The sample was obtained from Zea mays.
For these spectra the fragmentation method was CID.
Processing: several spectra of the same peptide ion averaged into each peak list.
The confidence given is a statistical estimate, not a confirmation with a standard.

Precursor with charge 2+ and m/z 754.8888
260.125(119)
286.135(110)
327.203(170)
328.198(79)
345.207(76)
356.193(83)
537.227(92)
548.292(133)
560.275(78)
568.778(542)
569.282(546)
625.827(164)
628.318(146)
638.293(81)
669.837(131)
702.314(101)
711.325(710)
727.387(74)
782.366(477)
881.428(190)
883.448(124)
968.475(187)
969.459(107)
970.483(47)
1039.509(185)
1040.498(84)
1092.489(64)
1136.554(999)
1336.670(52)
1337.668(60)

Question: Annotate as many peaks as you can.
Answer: 711.325 [y7] | 782.366 [y8 +A] | 881.428 [y9 +V] | 968.475 [y10 +S] | 1039.509 [y11 +A] | 1136.554 [y12 +P] | 568.778 [y12^2] | 1336.670 [y14 +SL] | 260.125 [b3 +ATS] | 628.318 [b7] | 727.387 [b8 +V] | 560.275 [y12-17^2] | 569.282 [y12^2 M+1] | 1040.498 [y11 M+1] | 1337.668 [y14 M+1]

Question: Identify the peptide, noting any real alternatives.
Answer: ATSLPASVAPDGTGHK
Reliability: 0.99

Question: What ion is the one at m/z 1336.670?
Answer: At m/z 1336.670: y14, corresponding to the last 14 residues (SLPASVAPDGTGHK), charge 1+.

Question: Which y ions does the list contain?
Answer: y7, y8, y9, y10, y11, y12 and y14.

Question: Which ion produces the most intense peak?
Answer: That peak, m/z 1136.554, is y12: the last 12 residues (PASVAPDGTGHK), charge 1+.

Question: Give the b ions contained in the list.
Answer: b3, b7 and b8.